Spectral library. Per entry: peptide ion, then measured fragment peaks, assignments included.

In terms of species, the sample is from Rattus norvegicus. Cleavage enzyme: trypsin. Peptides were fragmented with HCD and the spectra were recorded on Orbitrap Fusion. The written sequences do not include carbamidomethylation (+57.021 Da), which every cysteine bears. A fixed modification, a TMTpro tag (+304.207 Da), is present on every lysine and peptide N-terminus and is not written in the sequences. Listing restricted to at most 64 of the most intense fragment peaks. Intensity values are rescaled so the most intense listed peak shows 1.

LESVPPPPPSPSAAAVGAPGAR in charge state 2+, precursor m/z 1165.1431
138.05 0.03
156.08 0.03
167.12 0.05 int(PP-CO)
173.50 0.10
175.12 0.07 y1
185.09 0.03 int(PS)
195.11 0.12 int(PP)
230.17 0.08
233.18 0.03
282.14 0.03 int(PPS)
305.21 0.14 tag ion
345.22 0.03
379.20 0.03 int(PPPS)
383.20 0.05 y4-NH3
390.30 0.16 a1
400.23 0.08 y4
418.30 0.36 b1
451.32 0.04
513.28 0.03
519.35 0.05 a2
528.29 0.08 y6
547.34 0.32 b2
605.32 0.05
606.38 0.13 a3
616.36 0.23 b3-H2O
627.36 0.03 y7
634.37 1.00 b3
653.35 0.41 y15^2+
653.85 0.56 y15^2+ isotope
664.36 0.10
687.43 0.09
698.39 0.04 y8
701.87 0.23 y16^2+
702.38 0.41
705.45 0.36 a4
715.43 0.29 b4-H2O
733.44 0.62 b4
750.40 0.12 y17^2+
750.90 0.30
769.43 0.03 y9
798.93 0.04 y18^2+
799.43 0.15
830.49 0.08 b5
840.47 0.03 y10
892.01 0.03
1024.55 0.11 y12
1060.54 0.03
1061.04 0.14
1208.63 0.13 y14
1305.69 0.13 y15
1306.69 0.16 y15 isotope
1385.72 0.03 y16-NH3
1402.74 0.17 y16
1403.74 0.29 y16 isotope
1456.71 0.03
1457.72 0.06
1483.77 0.03
1499.79 0.11 y17
1500.80 0.28
1579.83 0.04 y18-NH3
1580.82 0.04 y18-NH3 isotope
1596.85 0.30 y18
1597.85 0.84
1783.94 0.03
Est. probability: 99%

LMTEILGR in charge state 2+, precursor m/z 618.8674
120.08 0.10
136.08 0.11
158.09 0.12 y1-NH3
173.50 0.29
175.12 0.51 y1
185.16 0.07
201.09 0.08
230.17 0.33
232.14 0.08 y2
233.18 0.12
276.22 0.11
305.21 0.71 tag ion
322.24 0.10
323.22 0.14
328.20 0.12 y3-NH3
331.67 0.08
344.13 0.07
345.22 0.08 y3
348.26 0.17
358.63 0.17
380.16 0.10
388.29 0.39
390.30 0.12 a1
391.26 0.08
418.30 0.27 b1
419.26 0.46
422.66 0.45
444.18 0.09
451.32 0.60
458.31 0.31 y4
461.30 0.08
486.68 0.10
487.18 0.29
504.35 0.12
522.72 0.08
536.72 0.16
548.30 0.27
548.34 0.15
549.34 0.17 b2
565.33 0.17
565.36 1.00
579.26 0.09
591.34 0.08
593.26 0.09
621.77 0.24
650.39 0.09 b3
657.31 0.20
662.34 0.21
664.43 0.19
771.35 0.08
779.43 0.46 b4
819.44 0.19 y7
892.51 0.19 b5
919.44 0.09
1007.56 0.13
1059.57 0.07
1062.58 0.07
1064.58 0.10
1075.59 0.27
1076.59 0.39
1077.59 0.53
1079.60 0.55
1080.61 0.62
1081.61 0.86
Est. probability: 99%

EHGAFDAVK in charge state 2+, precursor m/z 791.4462
173.15 0.06
173.50 0.12
195.09 0.10 int(HG)
230.17 0.57
232.18 0.10
233.18 0.22
248.19 0.07
266.12 0.06 int(HGA)
305.21 0.45 tag ion
350.19 0.06 b4^2+
388.29 0.10
406.26 0.28 a1
418.30 0.13
419.26 0.12
433.27 0.14
434.26 0.99 b1
451.32 1.00 y1
475.24 0.06
481.24 0.06 b6^2+
518.33 0.07
528.22 0.15
532.34 0.14
543.32 0.25 a2
546.36 0.14
550.39 0.29 y2
571.32 0.44 b2
574.82 0.14 y8^2+
599.26 0.09
603.38 0.09
621.42 0.75 y3
628.34 0.34 b3
631.41 0.11
659.44 0.08
671.38 0.17 a4
698.32 0.11
699.37 0.45 b4
702.45 0.06
736.45 0.22 y4
774.47 0.07
782.44 0.12 p-H2O^2+
807.35 0.06
818.45 0.12 a5
846.44 0.24 b5
883.52 0.23 y5
954.56 0.13 y6
961.47 0.99 b6
976.46 0.06
993.52 0.07
1004.51 0.07 a7
1011.58 0.37 y7
1032.51 0.44 b7
1103.58 0.11 a8
1131.57 0.26 b8
1148.64 0.22 y8
1149.58 0.06
1277.68 0.08
1352.72 0.09
1403.73 0.08
1408.76 0.09
1409.75 0.12
1420.75 0.23
1421.75 0.34
1424.76 0.24
1426.77 0.64
Est. probability: 99%

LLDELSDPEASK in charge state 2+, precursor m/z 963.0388
120.08 0.04
159.09 0.03
173.15 0.03
173.50 0.14
173.50 0.13
175.12 0.07
226.08 0.03
227.10 0.04 int(PE)
230.17 0.30
232.18 0.07
233.18 0.12
248.19 0.05
274.19 0.04
305.21 0.45 tag ion
323.22 0.05
343.16 0.07
348.26 0.04
358.16 0.04 int(LDE)
376.25 0.03
376.29 0.08
388.29 0.08
390.30 0.22 a1
404.28 0.17
418.30 0.57 b1
451.32 0.46 y1
456.25 0.04
475.32 0.04
509.27 0.03
531.28 0.03
531.38 0.22 b2
537.27 0.03
538.35 0.23 y2
548.37 0.06
550.39 0.04
580.36 0.03
606.32 0.03
609.39 0.23 y3
611.35 0.03
646.41 0.43 b3
668.36 0.11
675.35 0.05
680.36 0.03
681.37 0.04
738.43 0.05 y4
747.46 0.04 a4
762.39 0.03
775.45 0.30 b4
817.47 0.03 y5-H2O
835.48 1.00 y5
857.58 0.03
888.54 0.14 b5
950.51 0.09 y6
954.04 0.03 p-H2O^2+
957.55 0.04 b6-H2O
975.57 0.06 b6
1037.54 0.11 y7
1072.58 0.04 b7-H2O
1090.59 0.51 b7
1150.63 0.04 y8
1158.59 0.03
1279.67 0.04 y9
1316.69 0.05 b9
1764.93 0.06
1769.95 0.07
Est. probability: 99%

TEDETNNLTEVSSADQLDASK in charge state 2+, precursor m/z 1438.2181
138.05 0.05
173.50 0.27
230.17 0.35
232.18 0.07
233.18 0.20
248.19 0.05
253.02 0.03
290.11 0.03
305.21 0.33 tag ion
349.30 0.04
362.24 0.08
378.27 0.07 a1
388.29 0.14
406.26 0.30 b1
451.32 0.73 y1
451.61 0.03
499.21 0.03
515.25 0.03
520.34 0.04 y2-H2O
535.30 0.27 b2
538.35 0.66 y2
565.36 0.05
591.38 0.06 y3-H2O
592.49 0.04
593.88 0.03
594.32 0.04
609.39 1.00 y3
650.33 0.74 b3
724.41 0.49 y4
751.38 0.08 a4
779.37 0.32 b4
830.91 0.04
837.50 0.21 y5
852.43 0.04 a5
862.41 0.04 b5-H2O
880.42 0.16 b5
935.92 0.03
948.53 0.14 y6-NH3
965.56 0.27 y6
994.46 0.27 b6
1079.07 0.08
1080.51 0.07 a7
1080.58 0.10 y7
1091.49 0.05 b7-NH3
1108.51 0.31 b7
1151.62 0.13 y8
1221.59 0.26 b8
1238.65 0.12 y9
1241.09 0.04
1278.61 0.04
1285.15 0.04
1322.64 0.06 b9
1323.64 0.08 b9 isotope
1325.68 0.23 y10
1421.19 0.05
1424.76 0.04 y11
1425.76 0.08
1429.71 0.10 p-NH3^2+
1434.66 0.06 b10-NH3
1451.67 0.07 b10
1452.68 0.08 b10 isotope
1551.75 0.05
1698.35 0.05
1976.74 0.04
Est. probability: 99%

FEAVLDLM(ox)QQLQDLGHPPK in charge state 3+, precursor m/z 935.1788
120.08 0.07 imm. F
136.08 0.05
167.09 0.05 int(GH-CO)
173.50 0.17
175.12 0.03
183.15 0.03
195.09 0.03 int(GH)
197.13 0.04
215.14 0.03
227.09 0.03
229.12 0.05 int(LD)
230.17 0.15
232.18 0.03
233.18 0.05
242.15 0.03 int(QL)
244.09 0.02 int(QD)
276.10 0.03 int(M(ox)Q)
305.21 0.16 tag ion
308.17 0.03 int(LGH)
323.22 0.12 y3^2+
328.19 0.03 int(VLD)
340.16 0.03
348.26 0.03
353.18 0.03
357.18 0.02 int(LQD)
371.21 0.03
376.22 0.04
382.74 0.03
388.29 0.05
390.30 0.03
391.75 0.03 y4^2+
418.30 0.05
424.29 0.03 a1
432.76 0.04
451.32 0.59 y1
452.28 0.07 b1
471.15 0.08
489.30 0.03
490.27 0.05
490.31 0.04
546.82 0.04
548.37 0.50 y2
581.32 0.10 b2
644.42 0.04
645.42 1.00 y3
652.36 0.21 b3
675.24 0.03
676.25 0.04
716.89 0.03
723.44 0.04 a4
728.43 0.03
751.43 0.22 b4
839.50 0.04 y5
864.51 0.09 b5
914.18 0.06
952.59 0.03 y6
979.54 0.21 b6
980.54 0.23 b6 isotope
1092.62 0.09 b7
1093.63 0.09 b7 isotope
1175.66 0.04 b8-CH4SO
1194.68 0.02
1239.66 0.04 b8
1240.66 0.06
Est. probability: 99%